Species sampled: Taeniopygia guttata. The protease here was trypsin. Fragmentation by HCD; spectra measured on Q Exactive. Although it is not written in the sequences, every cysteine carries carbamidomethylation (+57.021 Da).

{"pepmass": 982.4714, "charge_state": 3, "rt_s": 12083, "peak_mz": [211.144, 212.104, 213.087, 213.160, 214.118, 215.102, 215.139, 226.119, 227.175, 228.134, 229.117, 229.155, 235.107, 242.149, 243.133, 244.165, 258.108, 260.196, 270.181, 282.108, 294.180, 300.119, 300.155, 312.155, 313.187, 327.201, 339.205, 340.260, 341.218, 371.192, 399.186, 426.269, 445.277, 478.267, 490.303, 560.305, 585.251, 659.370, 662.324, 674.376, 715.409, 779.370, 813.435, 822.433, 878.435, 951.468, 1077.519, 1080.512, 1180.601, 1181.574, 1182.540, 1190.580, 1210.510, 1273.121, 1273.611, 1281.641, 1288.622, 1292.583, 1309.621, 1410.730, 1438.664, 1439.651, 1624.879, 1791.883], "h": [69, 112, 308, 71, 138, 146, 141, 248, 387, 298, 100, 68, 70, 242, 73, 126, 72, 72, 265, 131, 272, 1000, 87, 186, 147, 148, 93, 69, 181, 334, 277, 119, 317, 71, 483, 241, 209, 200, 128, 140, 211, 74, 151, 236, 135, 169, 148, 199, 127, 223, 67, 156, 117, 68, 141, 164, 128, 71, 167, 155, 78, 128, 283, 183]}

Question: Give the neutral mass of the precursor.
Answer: 2944.392 Da, obtained as 3 × (m/z − 1.00728).

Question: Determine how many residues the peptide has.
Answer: 26 residues in total.

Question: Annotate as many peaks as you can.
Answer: 260.196 [y2], 445.277 [y4], 560.305 [y5], 659.370 [y6], 822.433 [y7], 951.468 [y8], 1080.512 [y9], 1181.574 [y10], 1309.621 [y11], 1438.664 [y12], 270.181 [b3], 341.218 [b4], 1210.510 [b11], 371.192 [int. LEQ]

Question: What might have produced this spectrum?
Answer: GVLACLDGYM[Oxidation]NIALEQTEEYVN[Deamidated]GQLK
Reliability: 98%

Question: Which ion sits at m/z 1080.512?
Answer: At m/z 1080.512: y9, corresponding to the last 9 residues (EEYVNGQLK), charge 1+.

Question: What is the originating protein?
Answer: U6 snRNA-associated Sm-like protein LSm6 (LSM6, A0A674H791), residues 182 to 207; the same sequence is also encoded elsewhere (other genes: 1).

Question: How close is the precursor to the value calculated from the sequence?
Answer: From the calculated m/z, 982.4684, an error of +3.0 ppm follows.

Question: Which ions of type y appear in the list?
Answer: y2, y4, y5, y6, y7, y8, y9, y10, y11 and y12.